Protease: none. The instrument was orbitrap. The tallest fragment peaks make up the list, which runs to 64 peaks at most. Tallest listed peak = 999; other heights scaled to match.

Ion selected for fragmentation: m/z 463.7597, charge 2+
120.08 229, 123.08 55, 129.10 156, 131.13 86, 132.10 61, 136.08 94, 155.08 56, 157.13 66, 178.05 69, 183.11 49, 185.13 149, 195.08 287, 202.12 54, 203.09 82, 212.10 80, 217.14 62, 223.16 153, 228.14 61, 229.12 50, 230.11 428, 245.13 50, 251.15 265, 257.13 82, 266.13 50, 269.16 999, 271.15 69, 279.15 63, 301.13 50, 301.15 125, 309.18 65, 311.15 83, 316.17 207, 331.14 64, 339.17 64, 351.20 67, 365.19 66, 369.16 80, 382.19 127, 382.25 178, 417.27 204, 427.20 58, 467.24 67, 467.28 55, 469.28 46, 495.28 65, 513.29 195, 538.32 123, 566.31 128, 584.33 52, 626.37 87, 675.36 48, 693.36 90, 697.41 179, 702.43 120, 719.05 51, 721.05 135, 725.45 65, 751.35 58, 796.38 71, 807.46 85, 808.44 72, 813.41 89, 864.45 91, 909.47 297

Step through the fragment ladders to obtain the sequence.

Given a precursor m/z of 463.7597 and a charge of 2+, the neutral mass equals 925.505 Da.

y ions read from the C-terminal end; the starting point is water plus a proton (19.018):
y1 132.10: +113.08 = L/I
y2 269.16: +137.06 = H
y3 382.25: +113.09 = L/I
y4 513.29: +131.04 = M
y5 626.37: +113.08 = L/I
y6 697.41: +71.04 = A
Step from the last y ion to MH+: 229.10 = a gap, perhaps Q + T

b series (read from the N-terminus; start 1.007, a proton):
b2 230.11: +229.10 = a gap, perhaps Q + T
b3 301.15: +71.04 = A

Together the steps give [229.10]ALMLHL, with each open stretch written as its mass. Mass does not tell L from I, so L stands for either.

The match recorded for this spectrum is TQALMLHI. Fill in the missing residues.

- TQ: calculated 229.106, observed 229.10
The peptide's calculated mass is 925.506 Da.

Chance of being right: 99%
Fragment assignments: 132.10 -> y1, 269.16 -> y2, 382.25 -> y3, 513.29 -> y4, 626.37 -> y5, 697.41 -> y6, 230.11 -> b2, 301.15 -> b3, 251.15 -> y2-H2O, 495.28 -> y4-H2O, 808.44 -> y7-NH3, 212.10 -> b2-H2O, 202.12 -> a2, 316.17 -> int. ALM, 382.19 -> int. MLH